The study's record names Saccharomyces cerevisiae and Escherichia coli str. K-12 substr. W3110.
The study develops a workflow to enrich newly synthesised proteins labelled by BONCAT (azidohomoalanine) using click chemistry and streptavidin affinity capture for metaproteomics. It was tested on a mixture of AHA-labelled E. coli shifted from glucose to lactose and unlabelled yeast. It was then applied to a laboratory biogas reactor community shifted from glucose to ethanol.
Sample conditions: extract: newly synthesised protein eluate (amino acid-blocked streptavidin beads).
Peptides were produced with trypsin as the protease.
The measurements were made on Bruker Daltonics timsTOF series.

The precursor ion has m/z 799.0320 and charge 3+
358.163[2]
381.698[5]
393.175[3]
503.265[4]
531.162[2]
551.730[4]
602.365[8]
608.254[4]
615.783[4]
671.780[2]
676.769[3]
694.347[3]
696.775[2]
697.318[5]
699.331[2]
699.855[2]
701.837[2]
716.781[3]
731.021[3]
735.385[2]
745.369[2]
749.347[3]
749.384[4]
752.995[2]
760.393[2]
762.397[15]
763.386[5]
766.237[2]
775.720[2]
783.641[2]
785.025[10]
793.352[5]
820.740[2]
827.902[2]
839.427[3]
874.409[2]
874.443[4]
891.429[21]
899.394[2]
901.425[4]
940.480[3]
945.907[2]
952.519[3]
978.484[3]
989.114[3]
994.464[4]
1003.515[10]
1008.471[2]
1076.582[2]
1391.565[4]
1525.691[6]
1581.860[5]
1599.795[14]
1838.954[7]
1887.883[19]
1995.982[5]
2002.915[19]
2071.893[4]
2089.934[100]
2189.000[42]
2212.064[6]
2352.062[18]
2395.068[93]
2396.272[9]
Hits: {"[+43.0058]-YVSDSFRDC[+57.0215]FALEC[+57.0215]EAVKR": "moderate, 80%"}
Observed mass: 2394.074 Da
Interpreted peaks: 2089.93 y17; 2395.07 precursor; 2189.00 y18; 891.43 y7; 2002.92 y16; 1887.88 y15; 762.40 y6; 602.37 y5; 793.35 precursor-NH3+++; 381.70 y6++; 697.32 y17+++; 1391.57 b11; 749.35 y12++; 393.18 b3; 745.37 y6-NH3; 874.41 y7-NH3